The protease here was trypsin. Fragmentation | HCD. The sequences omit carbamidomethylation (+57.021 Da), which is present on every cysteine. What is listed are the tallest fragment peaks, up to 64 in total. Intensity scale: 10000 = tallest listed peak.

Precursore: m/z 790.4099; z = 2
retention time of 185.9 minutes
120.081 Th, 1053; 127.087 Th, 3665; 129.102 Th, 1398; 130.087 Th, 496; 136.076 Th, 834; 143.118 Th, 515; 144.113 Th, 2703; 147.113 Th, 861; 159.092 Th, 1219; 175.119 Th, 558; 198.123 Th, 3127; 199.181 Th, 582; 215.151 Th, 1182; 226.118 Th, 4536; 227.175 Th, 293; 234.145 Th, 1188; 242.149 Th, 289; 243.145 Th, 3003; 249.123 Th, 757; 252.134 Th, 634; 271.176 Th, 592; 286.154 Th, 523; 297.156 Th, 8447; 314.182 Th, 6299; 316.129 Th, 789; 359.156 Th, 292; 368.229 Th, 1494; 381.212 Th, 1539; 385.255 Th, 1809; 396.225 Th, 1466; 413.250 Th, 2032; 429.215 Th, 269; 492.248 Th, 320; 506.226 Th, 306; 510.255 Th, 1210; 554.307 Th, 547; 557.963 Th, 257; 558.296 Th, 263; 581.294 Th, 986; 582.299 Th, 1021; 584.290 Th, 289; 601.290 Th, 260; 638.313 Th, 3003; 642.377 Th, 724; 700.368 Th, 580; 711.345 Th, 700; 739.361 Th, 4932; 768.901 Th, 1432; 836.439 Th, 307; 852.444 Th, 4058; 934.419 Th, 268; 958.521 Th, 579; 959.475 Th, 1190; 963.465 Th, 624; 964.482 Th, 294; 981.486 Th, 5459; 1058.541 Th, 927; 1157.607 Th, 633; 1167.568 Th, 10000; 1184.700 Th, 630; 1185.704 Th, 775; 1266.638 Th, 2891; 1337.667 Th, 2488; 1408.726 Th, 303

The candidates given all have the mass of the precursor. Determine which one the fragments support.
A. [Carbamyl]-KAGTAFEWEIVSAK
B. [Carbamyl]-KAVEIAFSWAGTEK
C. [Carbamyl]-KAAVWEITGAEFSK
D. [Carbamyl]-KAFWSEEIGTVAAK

Choose C, [Carbamyl]-KAAVWEITGAEFSK.

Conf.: 95%
Ion assignments:
- y10, 1167.568
- b3-17, 297.156
- b3, 314.182
- y9, 981.486
- y7, 739.361
- b2-17, 226.118
- y8, 852.444
- b2, 243.145
- y6, 638.313
- y11, 1266.638
- a1, 144.113
- y12, 1337.667
- b4, 413.250
- a4, 385.255
- y3, 381.212
- b4-17, 396.225
- y1-18, 129.102
- Imm-W, 159.092
- y4, 510.255
- y2, 234.145
- a2, 215.151
- Imm-F, 120.081
- b5-17, 582.299
- y5, 581.294
- y1, 147.113
- int. WE, 316.129
- b6-17, 711.345
- int. VW, 286.154
- y1-17, 130.087
- y4-18, 492.248
- int. TGAE, 359.156
- int. AAV, 242.149
- y10(2+), 584.290
- int. WEI, 429.215